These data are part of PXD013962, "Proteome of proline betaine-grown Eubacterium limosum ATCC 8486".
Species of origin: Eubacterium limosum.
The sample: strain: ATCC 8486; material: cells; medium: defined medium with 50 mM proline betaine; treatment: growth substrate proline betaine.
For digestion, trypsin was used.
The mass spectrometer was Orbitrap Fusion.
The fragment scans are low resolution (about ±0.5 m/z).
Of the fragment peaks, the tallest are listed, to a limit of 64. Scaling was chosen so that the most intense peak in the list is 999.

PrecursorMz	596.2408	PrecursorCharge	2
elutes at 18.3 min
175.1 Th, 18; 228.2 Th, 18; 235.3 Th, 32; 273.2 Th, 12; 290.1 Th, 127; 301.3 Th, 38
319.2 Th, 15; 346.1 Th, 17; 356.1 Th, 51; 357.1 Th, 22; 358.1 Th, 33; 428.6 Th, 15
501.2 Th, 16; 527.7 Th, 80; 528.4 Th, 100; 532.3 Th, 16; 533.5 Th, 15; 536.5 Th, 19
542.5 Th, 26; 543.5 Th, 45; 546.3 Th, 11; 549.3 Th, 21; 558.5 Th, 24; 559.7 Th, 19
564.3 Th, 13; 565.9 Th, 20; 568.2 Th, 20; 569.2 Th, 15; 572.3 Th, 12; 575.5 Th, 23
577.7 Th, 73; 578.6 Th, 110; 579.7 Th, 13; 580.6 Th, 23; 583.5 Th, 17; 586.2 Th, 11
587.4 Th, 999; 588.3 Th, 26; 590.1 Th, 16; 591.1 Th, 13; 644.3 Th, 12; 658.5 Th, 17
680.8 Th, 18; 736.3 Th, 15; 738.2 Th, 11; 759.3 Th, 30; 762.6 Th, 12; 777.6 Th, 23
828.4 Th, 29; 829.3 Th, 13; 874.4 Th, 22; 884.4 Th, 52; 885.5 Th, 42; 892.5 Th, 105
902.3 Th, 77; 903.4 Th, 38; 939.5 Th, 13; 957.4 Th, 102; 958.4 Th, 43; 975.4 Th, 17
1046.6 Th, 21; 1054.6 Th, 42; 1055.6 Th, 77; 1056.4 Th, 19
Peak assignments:
290.1  y2 +DR
828.4  y6
957.4  y7 +E
1054.6  y8 +P
527.7  y8²⁺
235.3  b2 +HP
902.3  b7
884.4  b7-H2O
759.3  a6
874.4  a7
587.4  prec-H2O²⁺
829.3  y6+i
903.4  b7+i
958.4  y7+i
ID: HPEYEMDDR, 0.99
Precursor error: +0.7 ppm | Share of listed intensity explained: 55% | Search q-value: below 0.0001 | Protein: Fructose-1,6-bisphosphatase class 3 (fbp, A0AAC9W1U4) | Residues: 333-341 | Taxon: Eubacterium limosum | Observed mass: 1190.467 Da